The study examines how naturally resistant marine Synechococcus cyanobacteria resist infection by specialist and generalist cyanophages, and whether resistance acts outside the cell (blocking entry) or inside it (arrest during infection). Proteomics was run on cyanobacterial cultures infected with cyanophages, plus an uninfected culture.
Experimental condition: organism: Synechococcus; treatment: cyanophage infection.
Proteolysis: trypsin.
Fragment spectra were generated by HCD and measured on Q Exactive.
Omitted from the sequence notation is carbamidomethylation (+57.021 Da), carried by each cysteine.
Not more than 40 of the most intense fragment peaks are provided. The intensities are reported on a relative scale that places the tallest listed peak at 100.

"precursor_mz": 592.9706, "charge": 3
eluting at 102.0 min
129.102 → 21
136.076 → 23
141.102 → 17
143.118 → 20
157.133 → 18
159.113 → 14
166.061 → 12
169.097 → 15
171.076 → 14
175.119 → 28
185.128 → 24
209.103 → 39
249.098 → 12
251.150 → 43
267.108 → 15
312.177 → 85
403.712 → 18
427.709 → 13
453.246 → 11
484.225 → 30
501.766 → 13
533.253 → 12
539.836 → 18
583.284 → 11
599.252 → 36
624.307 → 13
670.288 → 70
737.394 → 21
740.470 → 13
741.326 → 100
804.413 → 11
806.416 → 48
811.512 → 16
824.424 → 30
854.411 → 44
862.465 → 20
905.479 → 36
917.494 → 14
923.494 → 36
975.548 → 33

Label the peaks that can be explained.
741.326: y7
312.177: y2
670.288: y6
806.416: b8-H2O
854.411: y8
251.150: b2
905.479: b9-H2O
923.494: b9
599.252: y5
484.225: y4
824.424: b8
175.119: y1
185.128: int(LA)
737.394: b7
157.133: int(LA-CO)
403.712: b8-H2O 2+
427.709: y8 2+
624.307: b6
453.246: b9-H2O 2+

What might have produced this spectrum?
LHQSTGLSVLAADGDHR
ID confidence: 99%

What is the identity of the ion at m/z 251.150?
m/z 251.150 corresponds to b2, i.e. the first 2 residues (LH), charge 1+.

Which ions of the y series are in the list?
y1, y2, y4, y5, y6, y7 and y8.

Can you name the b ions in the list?
b2, b6, b7, b8 and b9.

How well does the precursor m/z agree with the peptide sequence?
With a calculated m/z of 592.9711, the error comes to -0.8 ppm.